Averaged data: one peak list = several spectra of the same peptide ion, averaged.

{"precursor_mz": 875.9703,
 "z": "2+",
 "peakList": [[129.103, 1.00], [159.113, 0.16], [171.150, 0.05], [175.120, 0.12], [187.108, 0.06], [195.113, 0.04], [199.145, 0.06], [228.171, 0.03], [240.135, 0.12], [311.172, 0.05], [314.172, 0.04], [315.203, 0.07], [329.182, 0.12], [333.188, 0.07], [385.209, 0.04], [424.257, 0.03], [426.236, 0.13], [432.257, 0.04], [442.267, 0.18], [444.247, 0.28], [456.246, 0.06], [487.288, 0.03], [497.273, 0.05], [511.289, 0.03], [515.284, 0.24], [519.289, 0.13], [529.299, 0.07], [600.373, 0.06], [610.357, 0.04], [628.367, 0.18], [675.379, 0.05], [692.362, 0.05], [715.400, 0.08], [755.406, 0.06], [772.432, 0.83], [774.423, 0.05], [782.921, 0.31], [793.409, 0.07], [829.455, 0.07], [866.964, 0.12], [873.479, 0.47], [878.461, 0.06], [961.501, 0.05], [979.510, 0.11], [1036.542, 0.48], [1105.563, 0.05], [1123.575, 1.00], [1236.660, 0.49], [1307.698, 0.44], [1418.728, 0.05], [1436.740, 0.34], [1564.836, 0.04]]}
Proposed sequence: SVKEALSYTPGVSVGTR
Confidence in the match: very high
Mods: none
Molecular formula: C76H127N21O26
Share of listed intensity explained: 80%
Bonds covered: 13 of 16
From protein: Ferrichrome outer membrane transporter/phage receptor (fhuA, P06971)
Protein's organism: Escherichia coli
Fragment matches:
m/z 159.113: a2
m/z 175.120: y1
m/z 187.108: b2
m/z 228.171: int. VK
m/z 311.172: int. KEA-H2O
m/z 314.172: int. EAL
m/z 315.203: b3
m/z 329.182: int. KEA
m/z 333.188: y3
m/z 426.236: b4-H2O
m/z 432.257: y4
m/z 442.267: int. KEAL
m/z 444.247: b4
m/z 487.288: a5
m/z 497.273: b5-H2O
m/z 515.284: b5
m/z 519.289: y5
m/z 600.373: a6
m/z 610.357: b6-H2O
m/z 628.367: b6
m/z 675.379: y7
m/z 715.400: b7
m/z 755.406: y8-NH3
m/z 772.432: y8
m/z 782.921: y15++
m/z 866.964: precursor-H2O++
m/z 873.479: y9
m/z 878.461: b8
m/z 961.501: b9-H2O
m/z 979.510: b9
m/z 1036.542: y10
m/z 1105.563: y11-H2O
m/z 1123.575: y11
m/z 1236.660: y12
m/z 1307.698: y13
m/z 1436.740: y14
m/z 1564.836: y15

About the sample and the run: Organism: Escherichia coli. Fragmentation technique: HCD.